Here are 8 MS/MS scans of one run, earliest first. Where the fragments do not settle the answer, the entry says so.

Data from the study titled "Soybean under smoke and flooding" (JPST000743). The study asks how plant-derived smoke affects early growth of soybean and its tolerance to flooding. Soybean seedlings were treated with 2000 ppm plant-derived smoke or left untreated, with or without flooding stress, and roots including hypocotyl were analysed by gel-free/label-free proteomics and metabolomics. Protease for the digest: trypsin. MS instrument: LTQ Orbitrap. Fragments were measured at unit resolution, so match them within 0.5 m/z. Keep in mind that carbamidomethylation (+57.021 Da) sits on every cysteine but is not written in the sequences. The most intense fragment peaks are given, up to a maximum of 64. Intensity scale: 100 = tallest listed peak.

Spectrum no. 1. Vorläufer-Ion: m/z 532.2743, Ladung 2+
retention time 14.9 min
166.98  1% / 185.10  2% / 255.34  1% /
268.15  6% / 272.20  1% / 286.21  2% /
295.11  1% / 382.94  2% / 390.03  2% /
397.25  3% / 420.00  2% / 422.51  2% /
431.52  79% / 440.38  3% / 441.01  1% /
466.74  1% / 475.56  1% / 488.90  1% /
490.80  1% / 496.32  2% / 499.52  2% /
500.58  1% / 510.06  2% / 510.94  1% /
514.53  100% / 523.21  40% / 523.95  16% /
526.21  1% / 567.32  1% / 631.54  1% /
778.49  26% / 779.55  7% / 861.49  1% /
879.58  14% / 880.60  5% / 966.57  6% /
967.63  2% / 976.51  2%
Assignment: PSTPNAVSYK, probability 99%
Mass error: -0.5 ppm
Bonds covered: 5 of 9
Peak identities:
b3-H2O: 268.15
y3: 397.25
y8-H2O²⁺: 431.52
y8²⁺: 440.38
y4: 496.32
parent-H2O²⁺: 523.21
y7: 778.49
y7 isotope: 779.55
y8: 879.58
y8 isotope: 880.60
y9: 966.57
y9 isotope: 967.63

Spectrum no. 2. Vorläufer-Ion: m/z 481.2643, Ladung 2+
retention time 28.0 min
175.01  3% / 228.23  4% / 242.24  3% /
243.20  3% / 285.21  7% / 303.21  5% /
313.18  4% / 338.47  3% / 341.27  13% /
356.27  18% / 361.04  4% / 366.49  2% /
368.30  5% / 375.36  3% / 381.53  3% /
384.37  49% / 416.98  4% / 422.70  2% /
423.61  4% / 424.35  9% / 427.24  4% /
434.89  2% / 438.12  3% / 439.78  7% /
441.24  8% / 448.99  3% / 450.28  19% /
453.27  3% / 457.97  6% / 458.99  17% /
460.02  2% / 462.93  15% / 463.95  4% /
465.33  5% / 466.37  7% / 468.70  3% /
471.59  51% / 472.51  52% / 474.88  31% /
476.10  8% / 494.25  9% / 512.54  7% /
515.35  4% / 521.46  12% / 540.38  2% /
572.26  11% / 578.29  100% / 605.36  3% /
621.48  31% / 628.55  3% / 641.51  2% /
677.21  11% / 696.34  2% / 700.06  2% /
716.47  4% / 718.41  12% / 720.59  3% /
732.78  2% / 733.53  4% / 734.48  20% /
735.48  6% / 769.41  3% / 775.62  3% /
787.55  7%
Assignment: GGLGVGAFQR, probability 99%
Mass error: -0.1 ppm
Bonds covered: 8 of 9
Peak identities:
b3: 228.23
y2: 303.21
a5: 356.27
b5: 384.37
y8²⁺: 424.35
b6: 441.24
y3: 450.28
parent-H2O²⁺: 472.51
b7-H2O: 494.25
y4: 521.46
y5: 578.29
y6: 677.21
y7: 734.48
y7 isotope: 735.48
b9-H2O: 769.41
b9: 787.55

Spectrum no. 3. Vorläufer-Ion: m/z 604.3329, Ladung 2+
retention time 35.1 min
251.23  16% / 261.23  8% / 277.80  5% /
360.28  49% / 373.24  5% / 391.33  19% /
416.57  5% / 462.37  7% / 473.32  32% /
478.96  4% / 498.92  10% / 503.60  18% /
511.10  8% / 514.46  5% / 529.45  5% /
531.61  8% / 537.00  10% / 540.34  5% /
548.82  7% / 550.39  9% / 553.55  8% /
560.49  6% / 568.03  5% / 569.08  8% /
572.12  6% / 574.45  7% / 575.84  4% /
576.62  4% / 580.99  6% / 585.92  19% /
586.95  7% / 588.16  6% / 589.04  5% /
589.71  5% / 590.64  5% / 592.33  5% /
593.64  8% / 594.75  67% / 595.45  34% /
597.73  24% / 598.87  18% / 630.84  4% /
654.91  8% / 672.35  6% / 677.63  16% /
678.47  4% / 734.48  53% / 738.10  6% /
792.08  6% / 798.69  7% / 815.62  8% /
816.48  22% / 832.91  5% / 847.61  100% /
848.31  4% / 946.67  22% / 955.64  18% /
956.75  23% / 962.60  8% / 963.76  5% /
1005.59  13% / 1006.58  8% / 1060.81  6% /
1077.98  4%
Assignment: M(ox)LVIGSQAPFK as its M+1 isotope, probability 99%
Bonds covered: 6 of 10
Peak identities:
b2: 261.23
b3: 360.28
y3: 391.33
y4: 462.37
b4: 473.32
parent-H2O²⁺: 594.75
y6: 677.63
y6 isotope: 678.47
y7: 734.48
b8: 816.48
y8: 847.61
y9: 946.67

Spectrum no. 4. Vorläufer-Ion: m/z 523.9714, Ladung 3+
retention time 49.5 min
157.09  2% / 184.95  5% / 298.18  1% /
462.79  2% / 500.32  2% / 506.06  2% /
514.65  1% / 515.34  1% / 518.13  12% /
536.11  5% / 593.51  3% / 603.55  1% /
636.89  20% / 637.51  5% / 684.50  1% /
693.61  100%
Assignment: ALLSDPVFRPLVDK, probability 90%
Mass error: -0.2 ppm
Bonds covered: 4 of 13
Peak identities:
b2: 184.95
y12³⁺: 462.79
parent-H2O³⁺: 518.13
y9²⁺: 536.11
y10²⁺: 593.51
y11²⁺: 636.89
y12²⁺: 693.61

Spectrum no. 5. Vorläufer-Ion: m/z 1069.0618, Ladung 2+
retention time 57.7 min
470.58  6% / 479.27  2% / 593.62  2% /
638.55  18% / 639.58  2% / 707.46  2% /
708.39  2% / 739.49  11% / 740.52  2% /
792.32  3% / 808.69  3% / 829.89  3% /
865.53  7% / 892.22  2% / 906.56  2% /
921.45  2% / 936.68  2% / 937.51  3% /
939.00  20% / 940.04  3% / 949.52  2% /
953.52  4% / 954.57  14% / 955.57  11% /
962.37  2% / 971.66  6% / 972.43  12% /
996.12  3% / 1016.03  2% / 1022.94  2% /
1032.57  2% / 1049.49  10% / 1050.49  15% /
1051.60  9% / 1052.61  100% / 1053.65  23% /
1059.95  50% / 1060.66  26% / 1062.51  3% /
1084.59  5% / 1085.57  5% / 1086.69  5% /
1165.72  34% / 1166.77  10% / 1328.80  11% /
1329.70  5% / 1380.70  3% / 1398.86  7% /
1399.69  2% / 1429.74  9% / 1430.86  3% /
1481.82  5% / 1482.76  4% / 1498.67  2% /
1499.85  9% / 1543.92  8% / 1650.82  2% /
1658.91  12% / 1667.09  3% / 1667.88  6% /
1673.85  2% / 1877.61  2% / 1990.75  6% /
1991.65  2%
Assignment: IFFAN(deam)NTYLPSETPAPLLK, probability 70%; alternatively IFFANN(deam)TYLPSETPAPLLK, probability 25%
The site of the modification is ambiguous.
Peak identities under the best match:
b4: 479.27
y6: 638.55
y6 isotope: 639.58
y7: 739.49
y7 isotope: 740.52
b7-NH3: 792.32
y15²⁺: 829.89
y16²⁺: 865.53
y9-H2O: 937.51
y17²⁺: 939.00
b8-H2O: 954.57
y9: 955.57
b8: 972.43
y10: 1052.61
y10 isotope: 1053.65
parent-H2O²⁺: 1059.95
b9: 1085.57
y11: 1165.72
y11 isotope: 1166.77
y12: 1328.80
y12 isotope: 1329.70
b12-H2O: 1380.70
b12: 1398.86
b12 isotope: 1399.69
y13: 1429.74
y13 isotope: 1430.86
b13-H2O: 1481.82
b13: 1499.85
y14: 1543.92
b15-NH3: 1650.82
y15: 1658.91
b15: 1667.88

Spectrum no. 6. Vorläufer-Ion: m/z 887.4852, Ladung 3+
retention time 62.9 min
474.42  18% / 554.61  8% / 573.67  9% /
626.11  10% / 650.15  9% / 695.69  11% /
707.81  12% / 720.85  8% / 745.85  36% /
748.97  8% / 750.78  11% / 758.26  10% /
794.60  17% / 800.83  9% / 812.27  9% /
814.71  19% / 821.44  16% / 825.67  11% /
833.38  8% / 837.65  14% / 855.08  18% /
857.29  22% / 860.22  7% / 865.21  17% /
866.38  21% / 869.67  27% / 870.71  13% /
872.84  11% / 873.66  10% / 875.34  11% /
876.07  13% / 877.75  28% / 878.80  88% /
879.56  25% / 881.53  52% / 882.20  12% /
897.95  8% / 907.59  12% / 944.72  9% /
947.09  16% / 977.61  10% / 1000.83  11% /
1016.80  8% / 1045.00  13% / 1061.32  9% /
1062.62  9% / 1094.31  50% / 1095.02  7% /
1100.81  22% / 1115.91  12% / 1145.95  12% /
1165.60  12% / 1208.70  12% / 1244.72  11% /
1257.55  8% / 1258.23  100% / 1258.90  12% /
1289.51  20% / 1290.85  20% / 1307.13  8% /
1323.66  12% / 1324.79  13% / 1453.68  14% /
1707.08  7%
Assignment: SPSPLLLPAQDAVTPLSEAEAVDLVK, probability 50%
Peak identities:
y4: 474.42
b16²⁺: 800.83
parent-H2O³⁺: 881.53
b19²⁺: 944.72
b21²⁺: 1045.00
b22²⁺: 1094.31
b25²⁺: 1257.55
b13: 1289.51

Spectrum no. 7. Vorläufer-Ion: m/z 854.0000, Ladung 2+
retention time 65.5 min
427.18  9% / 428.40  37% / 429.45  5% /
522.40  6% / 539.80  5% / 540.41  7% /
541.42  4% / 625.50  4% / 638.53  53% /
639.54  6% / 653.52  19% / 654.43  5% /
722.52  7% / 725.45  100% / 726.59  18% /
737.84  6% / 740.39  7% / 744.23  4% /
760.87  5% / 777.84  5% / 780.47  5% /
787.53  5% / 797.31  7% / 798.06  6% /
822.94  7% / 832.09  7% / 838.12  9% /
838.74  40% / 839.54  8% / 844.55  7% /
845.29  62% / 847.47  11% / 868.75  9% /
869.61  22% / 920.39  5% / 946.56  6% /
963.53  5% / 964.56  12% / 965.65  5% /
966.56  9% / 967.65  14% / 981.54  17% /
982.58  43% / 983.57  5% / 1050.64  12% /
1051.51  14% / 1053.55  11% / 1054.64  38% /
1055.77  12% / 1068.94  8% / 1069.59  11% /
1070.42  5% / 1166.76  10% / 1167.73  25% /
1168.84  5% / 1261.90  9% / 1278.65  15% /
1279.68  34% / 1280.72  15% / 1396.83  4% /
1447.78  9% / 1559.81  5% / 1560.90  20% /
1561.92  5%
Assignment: LPTDILSQ(deam)ISPLPALK, probability 98%
Mass error: -0.7 ppm
Bonds covered: 11 of 15
Peak identities:
b4: 427.18
y4: 428.40
y4 isotope: 429.45
b5-H2O: 522.40
b5: 540.41
a6: 625.50
y6: 638.53
y6 isotope: 639.54
b6: 653.52
b6 isotope: 654.43
b7-H2O: 722.52
y7: 725.45
y7 isotope: 726.59
b7: 740.39
y8: 838.74
parent-H2O²⁺: 845.29
b8: 869.61
b9-H2O: 964.56
y9: 967.65
b9: 982.58
b9 isotope: 983.57
b10-H2O: 1051.51
y10: 1054.64
y10 isotope: 1055.77
b10: 1069.59
b10 isotope: 1070.42
b11: 1166.76
y11: 1167.73
y11 isotope: 1168.84
b12-H2O: 1261.90
b12: 1279.68
b14: 1447.78
b15: 1560.90
b15 isotope: 1561.92

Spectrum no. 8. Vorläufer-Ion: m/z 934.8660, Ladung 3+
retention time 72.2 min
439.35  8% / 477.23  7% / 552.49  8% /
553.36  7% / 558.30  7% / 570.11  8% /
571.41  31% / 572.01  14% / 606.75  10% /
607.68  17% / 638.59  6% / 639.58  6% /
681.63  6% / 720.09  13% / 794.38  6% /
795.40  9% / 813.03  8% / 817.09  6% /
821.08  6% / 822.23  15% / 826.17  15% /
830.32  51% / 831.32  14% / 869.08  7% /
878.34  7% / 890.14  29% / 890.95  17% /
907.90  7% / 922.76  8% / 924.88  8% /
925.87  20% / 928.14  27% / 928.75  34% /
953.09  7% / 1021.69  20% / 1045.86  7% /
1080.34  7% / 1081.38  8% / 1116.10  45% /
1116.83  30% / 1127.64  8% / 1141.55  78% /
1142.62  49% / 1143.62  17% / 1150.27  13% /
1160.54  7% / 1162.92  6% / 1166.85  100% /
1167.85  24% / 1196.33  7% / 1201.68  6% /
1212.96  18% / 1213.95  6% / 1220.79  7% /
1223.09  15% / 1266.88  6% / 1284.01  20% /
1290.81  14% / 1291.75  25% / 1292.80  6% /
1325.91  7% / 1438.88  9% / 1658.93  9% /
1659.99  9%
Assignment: GPNSITPQILKPDLIAPGVNILAGWSK as its M+3 isotope, probability 65%; alternatively GPNSITPQILKPDLIAPGVN(deam)ILAGWSK as its M+2 isotope, probability 20%
Either deamidation, or the instrument picked a heavier isotope.
Peak identities under the best match:
y4: 477.23
b6-H2O: 552.49
y11²⁺: 571.41
b13²⁺: 681.63
y14²⁺: 720.09
b8: 795.40
y16-H2O²⁺: 817.09
b16-H2O²⁺: 821.08
y16²⁺: 826.17
b16²⁺: 830.32
y17²⁺: 890.14
parent-H2O³⁺: 928.14
b10: 1021.69
y21²⁺: 1116.10
y11: 1141.55
y11 isotope: 1142.62
y12: 1212.96
y12 isotope: 1213.95
y23²⁺: 1223.09
b25²⁺: 1284.01
y13: 1325.91
y14: 1438.88
b16: 1658.93
b16 isotope: 1659.99